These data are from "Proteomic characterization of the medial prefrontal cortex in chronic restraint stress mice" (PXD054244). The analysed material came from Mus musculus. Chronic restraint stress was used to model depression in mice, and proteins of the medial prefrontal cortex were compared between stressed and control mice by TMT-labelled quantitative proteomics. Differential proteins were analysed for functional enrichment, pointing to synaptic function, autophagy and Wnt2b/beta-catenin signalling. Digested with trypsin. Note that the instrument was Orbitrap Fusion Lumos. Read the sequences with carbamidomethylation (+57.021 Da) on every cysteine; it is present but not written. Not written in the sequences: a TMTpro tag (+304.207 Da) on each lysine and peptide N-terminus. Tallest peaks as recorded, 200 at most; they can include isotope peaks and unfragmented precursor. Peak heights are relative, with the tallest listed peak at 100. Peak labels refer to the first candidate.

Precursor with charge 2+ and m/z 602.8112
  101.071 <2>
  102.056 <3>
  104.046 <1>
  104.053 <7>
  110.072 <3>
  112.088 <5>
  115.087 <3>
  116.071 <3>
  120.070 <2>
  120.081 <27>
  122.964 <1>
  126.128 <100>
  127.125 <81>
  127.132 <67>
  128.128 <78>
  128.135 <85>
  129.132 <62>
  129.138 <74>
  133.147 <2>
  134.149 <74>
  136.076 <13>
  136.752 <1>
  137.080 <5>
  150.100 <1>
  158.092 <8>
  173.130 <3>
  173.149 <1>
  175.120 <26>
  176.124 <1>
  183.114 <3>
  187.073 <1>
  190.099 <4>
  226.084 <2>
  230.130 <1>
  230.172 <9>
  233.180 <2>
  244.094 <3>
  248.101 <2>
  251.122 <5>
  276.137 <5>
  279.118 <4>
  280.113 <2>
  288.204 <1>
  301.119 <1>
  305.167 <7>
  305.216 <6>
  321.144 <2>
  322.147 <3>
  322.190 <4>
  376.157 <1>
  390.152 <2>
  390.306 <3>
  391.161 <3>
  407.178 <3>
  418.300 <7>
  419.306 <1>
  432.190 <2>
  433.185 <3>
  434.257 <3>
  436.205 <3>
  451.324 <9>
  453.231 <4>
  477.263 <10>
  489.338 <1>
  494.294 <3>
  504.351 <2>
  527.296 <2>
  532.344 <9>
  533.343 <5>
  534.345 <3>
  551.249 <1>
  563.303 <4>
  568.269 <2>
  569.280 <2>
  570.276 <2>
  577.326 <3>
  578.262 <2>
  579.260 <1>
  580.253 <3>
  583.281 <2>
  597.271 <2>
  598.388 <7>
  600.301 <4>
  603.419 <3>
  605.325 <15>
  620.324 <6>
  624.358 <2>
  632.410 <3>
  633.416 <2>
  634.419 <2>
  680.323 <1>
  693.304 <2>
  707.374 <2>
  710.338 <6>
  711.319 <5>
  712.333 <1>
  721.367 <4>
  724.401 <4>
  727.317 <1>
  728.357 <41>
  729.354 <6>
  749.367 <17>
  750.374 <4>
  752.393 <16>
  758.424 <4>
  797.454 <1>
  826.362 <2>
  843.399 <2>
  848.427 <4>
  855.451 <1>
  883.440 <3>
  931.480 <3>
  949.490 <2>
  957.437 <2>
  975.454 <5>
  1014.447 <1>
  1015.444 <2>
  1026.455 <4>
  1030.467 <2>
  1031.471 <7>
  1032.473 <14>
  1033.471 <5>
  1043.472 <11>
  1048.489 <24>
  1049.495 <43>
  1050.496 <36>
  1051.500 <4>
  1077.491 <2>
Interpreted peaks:
ion	m/z
y1 +R	175.120
y2 +F	322.190
y3 +M	453.231
y4 +F	600.301
y5 +Q	728.357
y6 +D	843.399
b2 +GD	477.263
b3 +Q	605.325
b4 +F	752.393
b5 +M	883.440
y1-NH3	158.092
y2-NH3	305.167
y3-NH3	436.205
y4-NH3	583.281
y6-NH3	826.362
a3	577.326
a4	724.401
internal-DQF	391.161
internal-QFM	407.178
Q immonium	101.071
M immonium	104.053
R-NH3 immonium	112.088
F immonium	120.081
intact tag	305.216
reporter ion	126.128
reporter ion	127.125
reporter ion	127.132
reporter ion	128.128
reporter ion	128.135
reporter ion	129.132
reporter ion	129.138
reporter ion	133.147
reporter ion	134.149
y1 isotope	176.124
y5 isotope	729.354
Proposed sequence: GDQFMFR
Confidence: 0.95
Calculated monoisotopic mass: 1203.6031 Da
Precursor error: +3.9 ppm
Intensity explained: 67%
Cleavages seen: 6 of 6
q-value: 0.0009
Organism: Mus musculus
Observed mass: 1203.608 Da